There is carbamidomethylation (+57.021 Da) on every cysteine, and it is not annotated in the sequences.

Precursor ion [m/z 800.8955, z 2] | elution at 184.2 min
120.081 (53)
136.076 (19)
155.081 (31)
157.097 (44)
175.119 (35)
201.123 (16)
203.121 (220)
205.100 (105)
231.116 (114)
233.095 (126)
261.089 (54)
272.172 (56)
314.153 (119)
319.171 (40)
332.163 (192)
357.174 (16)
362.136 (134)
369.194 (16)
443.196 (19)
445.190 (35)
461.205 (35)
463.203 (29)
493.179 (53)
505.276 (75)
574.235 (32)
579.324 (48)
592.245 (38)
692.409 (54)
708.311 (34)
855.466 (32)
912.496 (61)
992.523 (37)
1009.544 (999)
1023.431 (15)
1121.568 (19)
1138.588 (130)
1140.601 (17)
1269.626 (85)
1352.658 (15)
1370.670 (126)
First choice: MVTMEPGYLFLGSR
Estimated confidence: firm
Molecular formula: C72H113N17O20S2
Calculated monoisotopic mass: 1599.7789 Da
Precursor error: -1.5 ppm
Backbone bonds with an ion: 10 of 13
Taxon: Homo sapiens
Residues whose order the peaks leave open: M1-V2, F10-L11, G12-S13
Peaks accounted for: 1009.544 = y9, 203.121 = a2, 332.163 = b3, 362.136 = int. TME, 1138.588 = y10, 233.095 = int. TM, 1370.670 = y12, 314.153 = b3-H2O, 231.116 = b2, 205.100 = int. TM-CO, 1269.626 = y11, 505.276 = y9²⁺, 912.496 = y8, 261.089 = int. ME, 692.409 = y6, 120.081 = F immonium, 579.324 = y5, 319.171 = y3, 592.245 = b5, 992.523 = y9-NH3, 461.205 = int. VTME, 175.119 = y1, 445.190 = b4-H2O, 855.466 = y7, 574.235 = b5-H2O, 155.081 = int. PG, 463.203 = b4, 136.076 = Y immonium, 1121.568 = y10-NH3, 201.123 = int. VT, 1352.658 = y12-H2O

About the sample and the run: Sample organism: Homo sapiens. Sample details: strain: K562; treatment: none (nuclear proteome); extract: nuclear extract, FASP digest; method: label-free, SAX fractionation; fraction: SAX pH 6. The method of fragmentation was HCD.